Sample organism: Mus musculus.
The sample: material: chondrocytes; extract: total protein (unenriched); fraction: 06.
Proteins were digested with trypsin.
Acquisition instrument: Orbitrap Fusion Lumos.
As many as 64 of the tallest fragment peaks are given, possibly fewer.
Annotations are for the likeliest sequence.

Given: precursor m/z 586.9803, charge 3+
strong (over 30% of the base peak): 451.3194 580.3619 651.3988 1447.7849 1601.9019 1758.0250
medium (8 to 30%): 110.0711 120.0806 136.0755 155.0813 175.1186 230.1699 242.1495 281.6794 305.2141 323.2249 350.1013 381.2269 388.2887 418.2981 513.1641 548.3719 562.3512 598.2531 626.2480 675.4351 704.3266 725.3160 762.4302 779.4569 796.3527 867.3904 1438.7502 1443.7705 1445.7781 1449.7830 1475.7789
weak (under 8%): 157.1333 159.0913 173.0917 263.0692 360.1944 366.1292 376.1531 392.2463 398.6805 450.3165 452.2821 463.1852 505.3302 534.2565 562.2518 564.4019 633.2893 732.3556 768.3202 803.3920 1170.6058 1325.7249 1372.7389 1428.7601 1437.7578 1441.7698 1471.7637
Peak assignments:
451.3194 y1
580.3619 y2
651.3988 y3
779.4569 y4
366.1292 b3
513.1641 b4
626.2480 b5
725.3160 b6
796.3527 b7
867.3904 b8
562.3512 y2-H2O
281.6794 y2-H2O++
762.4302 y4-NH3
381.2269 y4-H2O++
562.2518 b5-CH4SO
732.3556 b7-CH4SO
803.3920 b8-CH4SO
598.2531 a5
242.1495 internal VAA
350.1013 internal SDM(+15.99)
360.1944 internal M(+15.99)IV
376.1531 internal DM(+15.99)I
463.1852 internal SDM(+15.99)I
136.0755 immonium Y
305.2141 whole tag
First choice: YSDM(+15.99)IVAAIQAEK(+304.21) (high, 99%)
Molecular formula: C71[13C]7H128N16[15N]2O25S
Monoisotopic mass: 1757.9194 Da
Precursor mass error: -0.2 ppm
Matched intensity: 48%
Bonds covered: 10 of 12
Measured neutral mass: 1757.919 Da
Residues the ladder does not order: Y1-D3